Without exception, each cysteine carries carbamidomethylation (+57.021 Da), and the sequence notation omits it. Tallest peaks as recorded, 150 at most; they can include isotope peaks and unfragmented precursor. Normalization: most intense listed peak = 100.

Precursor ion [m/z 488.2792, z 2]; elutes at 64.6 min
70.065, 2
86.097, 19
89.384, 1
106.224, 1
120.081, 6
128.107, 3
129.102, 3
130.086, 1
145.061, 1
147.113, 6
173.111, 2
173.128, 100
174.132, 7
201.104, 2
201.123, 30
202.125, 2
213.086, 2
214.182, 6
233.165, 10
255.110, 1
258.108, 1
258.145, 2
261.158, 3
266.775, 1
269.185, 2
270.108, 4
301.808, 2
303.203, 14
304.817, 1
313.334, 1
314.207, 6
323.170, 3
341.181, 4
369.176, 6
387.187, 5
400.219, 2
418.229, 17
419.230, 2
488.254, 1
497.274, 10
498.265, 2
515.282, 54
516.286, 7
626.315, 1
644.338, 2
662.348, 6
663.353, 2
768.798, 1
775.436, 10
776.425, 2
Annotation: 147.113: y(1)+ +K, 303.203: y(3)+ +GV, 418.229: y(4)+ +N[+0.9840], 515.282: y(5)+ +P, 258.145: y(5)++, 662.348: y(6)+ +F, 775.436: y(7)+ +L, 201.123: b(2)+ +SI, 314.207: b(3)+ +L, 129.102: y(1)-H2O+, 130.086: y(1)-NH3+, 400.219: y(4)-H2O+, 201.104: y(4)-NH3++, 173.128: a(2)+, 213.086: internal PN[+0.9840], 233.165: internal LF-CO, 261.158: internal LF, 270.108: internal PN[+0.9840]G, 369.176: internal PN[+0.9840]GV, 70.065: imm(P), 86.097: imm(L/I), 120.081: imm(F), 174.132: a(2)+ 13C, 202.125: b(2)+ 13C, 419.230: y(4)+ 13C, 516.286: y(5)+ 13C, 663.353: y(6)+ 13C
Shortlist: {"SILFPN[+0.9840]GVK": 0.99}
Mass error: +0.2 ppm
Explained intensity: 85%
Bond coverage: 6 of 8
Source protein: Interphotoreceptor matrix proteoglycan 2 (Impg2, Q80XH2)
Measured neutral mass: 974.544 Da
Residues whose order the peaks leave open: S1-I2, G7-V8

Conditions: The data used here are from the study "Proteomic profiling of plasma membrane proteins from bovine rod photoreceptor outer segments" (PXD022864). Species in the dataset: Bos taurus and Mus musculus. Sample details: material: retina serial section; section number: 2. The proteins had been digested by trypsin. Spectra from Q Exactive HF, fragmentation method HCD.